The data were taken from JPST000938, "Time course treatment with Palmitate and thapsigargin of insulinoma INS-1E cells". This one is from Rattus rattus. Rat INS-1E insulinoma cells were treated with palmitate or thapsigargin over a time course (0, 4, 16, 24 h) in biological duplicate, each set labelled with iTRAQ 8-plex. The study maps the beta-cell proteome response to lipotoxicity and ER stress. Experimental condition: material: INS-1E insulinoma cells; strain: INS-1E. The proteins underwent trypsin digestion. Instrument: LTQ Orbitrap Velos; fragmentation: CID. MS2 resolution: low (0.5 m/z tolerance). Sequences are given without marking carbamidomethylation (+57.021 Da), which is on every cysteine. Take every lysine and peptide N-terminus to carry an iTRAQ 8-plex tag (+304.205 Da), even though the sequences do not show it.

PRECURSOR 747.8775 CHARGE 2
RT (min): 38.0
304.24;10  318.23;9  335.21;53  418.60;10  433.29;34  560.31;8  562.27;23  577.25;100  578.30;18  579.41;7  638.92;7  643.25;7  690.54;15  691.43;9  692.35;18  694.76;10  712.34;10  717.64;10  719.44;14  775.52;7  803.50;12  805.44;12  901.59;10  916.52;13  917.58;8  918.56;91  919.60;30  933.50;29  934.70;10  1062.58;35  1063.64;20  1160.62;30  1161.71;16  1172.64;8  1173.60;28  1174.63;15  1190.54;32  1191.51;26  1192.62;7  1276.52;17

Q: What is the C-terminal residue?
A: Arginine [R].

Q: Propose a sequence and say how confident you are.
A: {"QEQIDLECR": "almost certain"}

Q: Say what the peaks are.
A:
m/z 318.23: y2-17
m/z 335.21: y2
m/z 433.29: b1
m/z 560.31: y4-17
m/z 562.27: b2
m/z 577.25: y4
m/z 578.30: y4 isotope
m/z 690.54: b3
m/z 692.35: y5
m/z 775.52: a4
m/z 803.50: b4
m/z 805.44: y6
m/z 901.59: b5-17
m/z 916.52: y7-17
m/z 917.58: y7-17 isotope
m/z 918.56: b5
m/z 919.60: b5 isotope
m/z 933.50: y7
m/z 1062.58: y8
m/z 1063.64: y8 isotope
m/z 1160.62: b7
m/z 1161.71: b7 isotope